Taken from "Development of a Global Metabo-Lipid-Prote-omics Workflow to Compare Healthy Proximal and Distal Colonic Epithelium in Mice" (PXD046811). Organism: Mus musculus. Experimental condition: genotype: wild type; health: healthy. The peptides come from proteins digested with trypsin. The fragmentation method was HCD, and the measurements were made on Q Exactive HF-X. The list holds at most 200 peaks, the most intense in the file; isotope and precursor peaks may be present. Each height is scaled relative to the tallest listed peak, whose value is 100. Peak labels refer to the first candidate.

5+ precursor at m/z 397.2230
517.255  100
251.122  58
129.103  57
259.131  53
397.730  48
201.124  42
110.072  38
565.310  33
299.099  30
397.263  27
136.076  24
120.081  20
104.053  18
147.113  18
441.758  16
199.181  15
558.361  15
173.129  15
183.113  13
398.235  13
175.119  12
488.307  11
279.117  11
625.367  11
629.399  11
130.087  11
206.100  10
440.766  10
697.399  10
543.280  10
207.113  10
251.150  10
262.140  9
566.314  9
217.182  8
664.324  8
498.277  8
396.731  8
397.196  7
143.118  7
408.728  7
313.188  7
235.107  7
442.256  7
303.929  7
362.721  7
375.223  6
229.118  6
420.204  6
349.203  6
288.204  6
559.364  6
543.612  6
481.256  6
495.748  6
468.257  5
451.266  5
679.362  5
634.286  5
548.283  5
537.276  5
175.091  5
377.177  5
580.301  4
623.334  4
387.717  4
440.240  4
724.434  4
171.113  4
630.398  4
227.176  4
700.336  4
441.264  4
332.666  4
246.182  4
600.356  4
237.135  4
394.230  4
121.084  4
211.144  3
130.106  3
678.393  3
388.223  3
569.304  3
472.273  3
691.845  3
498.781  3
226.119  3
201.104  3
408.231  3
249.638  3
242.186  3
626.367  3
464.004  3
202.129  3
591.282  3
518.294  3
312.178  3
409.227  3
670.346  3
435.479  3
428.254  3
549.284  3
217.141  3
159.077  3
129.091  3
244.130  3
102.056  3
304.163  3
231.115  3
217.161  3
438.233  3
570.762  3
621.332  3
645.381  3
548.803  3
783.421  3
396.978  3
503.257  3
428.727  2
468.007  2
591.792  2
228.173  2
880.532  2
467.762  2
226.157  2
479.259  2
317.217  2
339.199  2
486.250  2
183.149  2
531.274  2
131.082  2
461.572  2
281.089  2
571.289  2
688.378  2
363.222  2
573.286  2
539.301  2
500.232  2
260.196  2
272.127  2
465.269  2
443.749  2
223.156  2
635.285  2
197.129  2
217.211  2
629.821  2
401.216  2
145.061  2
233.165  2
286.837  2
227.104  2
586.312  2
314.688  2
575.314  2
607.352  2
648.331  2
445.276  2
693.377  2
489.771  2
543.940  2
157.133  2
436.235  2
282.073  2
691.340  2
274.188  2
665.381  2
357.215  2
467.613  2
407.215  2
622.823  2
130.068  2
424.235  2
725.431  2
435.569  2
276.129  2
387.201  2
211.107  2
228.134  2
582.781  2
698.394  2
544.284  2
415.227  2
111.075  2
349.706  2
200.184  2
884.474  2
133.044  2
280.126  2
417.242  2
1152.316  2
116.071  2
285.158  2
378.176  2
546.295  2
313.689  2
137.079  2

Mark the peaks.
147.11: y(1) +K, 262.14: y(2) +D, 375.22: y(3) +I, 488.31: y(4) +L, 625.37: y(5) +H, 313.19: y(5)++, 724.43: y(6) +V, 362.72: y(6)++, 880.53: y(8) +GV, 440.77: y(8)++, 498.28: y(9)++ +N(deam), 548.80: y(10)++ +T, 435.57: y(12)+++ +HA, 481.26: y(13)+++ +H, 543.28: y(15)+++ +AD, 227.18: b(2) +LL, 678.39: b(6), 408.23: b(7)++ +H, 443.75: b(8)++ +A, 580.30: b(11)++ +TN(deam)G, 387.20: b(11)+++, 679.36: b(13)++ +VV, 129.10: y(1)-H2O, 130.09: y(1)-NH3, 244.13: y(2)-H2O, 357.22: y(3)-H2O, 607.35: y(5)-H2O, 489.77: y(9)-NH3++, 575.31: y(11)-H2O++, 571.29: b(11)-H2O++, 199.18: a(2), 428.25: int LKAD, 479.26: int HLID, 110.07: imm H, 111.08: imm H M+1, 130.11: y(1)-H2O M+1, 200.18: a(2) M+1, 313.69: y(5)++ M+1, 363.22: y(6)++ M+1, 441.26: y(8)++ M+1, 498.78: y(9)++ M+1, 543.61: y(15)+++ M+1, 626.37: y(5) M+1, 725.43: y(6) M+1

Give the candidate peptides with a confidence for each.
  LLKADHHATN(deam)GVVHLIDK: 98%

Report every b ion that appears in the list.
b2, b6, b7, b8, b11 and b13.